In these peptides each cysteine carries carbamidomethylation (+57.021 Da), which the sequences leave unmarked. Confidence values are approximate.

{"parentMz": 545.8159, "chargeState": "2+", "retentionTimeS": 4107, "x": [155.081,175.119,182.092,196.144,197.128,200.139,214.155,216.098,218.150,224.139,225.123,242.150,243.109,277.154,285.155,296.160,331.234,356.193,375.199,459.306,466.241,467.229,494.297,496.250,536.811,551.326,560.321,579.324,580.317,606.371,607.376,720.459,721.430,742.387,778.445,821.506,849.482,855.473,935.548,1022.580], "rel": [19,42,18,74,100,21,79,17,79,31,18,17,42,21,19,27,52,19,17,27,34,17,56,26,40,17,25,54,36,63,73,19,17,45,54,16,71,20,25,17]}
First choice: QLAGNIYLAK (confidence 0.99)
Modified residues: none
Calculated mass: 1089.6182 Da
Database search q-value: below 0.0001
Precursor neutral mass: 1089.617 Da
Stretches of unproven order: Q1-L2, A9-K10
Assignments: y2-H2O at 200.139, a2 at 214.155, y2 at 218.150, b2-H2O at 224.139, b2-NH3 at 225.123, b2 at 242.150, internal AGN at 243.109, internal IY at 277.154, internal GNI at 285.155, b3-NH3 at 296.160, y3 at 331.234, internal LAGN at 356.193, b5-H2O at 466.241, b5-NH3 at 467.229, y4 at 494.297, prec-H2O^2 at 536.811, b6-H2O at 579.324, y5 at 607.376, y6 at 721.430, b7-H2O at 742.387, y7 at 778.445, y8 at 849.482, b8-H2O at 855.473

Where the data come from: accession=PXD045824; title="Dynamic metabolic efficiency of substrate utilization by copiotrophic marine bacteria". Species in the dataset: Alteromonas macleodii and Ruegeria pomeroyi DSS-3. Conditions of this sample: strain: DSS-3; material: cells; medium: glucose + acetate. Digested with trypsin. Spectra from Orbitrap Fusion.